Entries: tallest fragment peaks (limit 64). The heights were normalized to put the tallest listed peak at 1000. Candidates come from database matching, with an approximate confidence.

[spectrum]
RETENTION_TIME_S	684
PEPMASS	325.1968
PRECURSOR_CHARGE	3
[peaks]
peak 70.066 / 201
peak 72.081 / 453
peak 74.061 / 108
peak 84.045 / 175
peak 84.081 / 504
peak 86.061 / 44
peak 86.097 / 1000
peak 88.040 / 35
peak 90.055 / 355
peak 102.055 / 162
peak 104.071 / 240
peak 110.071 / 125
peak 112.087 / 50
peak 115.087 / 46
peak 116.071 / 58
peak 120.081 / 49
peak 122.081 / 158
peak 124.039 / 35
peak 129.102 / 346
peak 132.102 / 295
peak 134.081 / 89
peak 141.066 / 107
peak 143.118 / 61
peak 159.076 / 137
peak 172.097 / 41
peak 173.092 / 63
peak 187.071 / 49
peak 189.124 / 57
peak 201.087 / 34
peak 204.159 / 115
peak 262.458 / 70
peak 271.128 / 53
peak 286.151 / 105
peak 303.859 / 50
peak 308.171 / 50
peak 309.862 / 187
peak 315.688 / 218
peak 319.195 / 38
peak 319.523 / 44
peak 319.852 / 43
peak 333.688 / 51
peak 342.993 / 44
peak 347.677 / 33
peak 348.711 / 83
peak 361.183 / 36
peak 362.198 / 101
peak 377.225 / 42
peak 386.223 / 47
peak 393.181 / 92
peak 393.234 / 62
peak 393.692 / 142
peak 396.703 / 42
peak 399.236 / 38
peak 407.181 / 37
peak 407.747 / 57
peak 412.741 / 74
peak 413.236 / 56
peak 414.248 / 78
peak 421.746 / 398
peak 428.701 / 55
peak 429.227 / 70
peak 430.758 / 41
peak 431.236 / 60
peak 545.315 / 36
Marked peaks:
74.06  Imm-T
84.05  Imm-E-H2O
84.08  Imm-K-NH3
86.10  Imm-L/I
102.06  Imm-E
112.09  Imm-R-NH3
132.10  y1
189.12  y2
286.15  b2
319.20  precursor-H2O 3+
319.52  precursor-NH3 3+
348.71  b6-H2O 2+
393.23  b7 2+
412.74  b8-H2O 2+
413.24  b8-NH3 2+
414.25  b3
421.75  b8 2+
Ranking:
1. REKTKAAGL (95%)
Error: -3.1 ppm; Share of listed intensity explained: 42%; Bonds covered: 4 of 8; Species: Homo sapiens; Measured neutral mass: 972.569 Da; Order not fixed by the main ion series: R1-E2, T4-A7

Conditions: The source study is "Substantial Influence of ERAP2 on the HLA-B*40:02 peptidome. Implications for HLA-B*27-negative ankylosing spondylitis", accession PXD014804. Biological source: Homo sapiens. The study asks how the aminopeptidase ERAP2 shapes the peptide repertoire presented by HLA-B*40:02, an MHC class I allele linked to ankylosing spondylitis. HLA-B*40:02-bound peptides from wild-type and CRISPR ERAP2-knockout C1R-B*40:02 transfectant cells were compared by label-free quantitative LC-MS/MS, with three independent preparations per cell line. Sample conditions: strain: HMy2.C1R transfected with HLA-B*40:02; material: B lymphoblastoid cells; extract: HLA class I-bound peptides (W6/32 immunoaffinity, acid elution). Which protease was used? None; the peptides were measured undigested. Instrument: Q Exactive, HCD.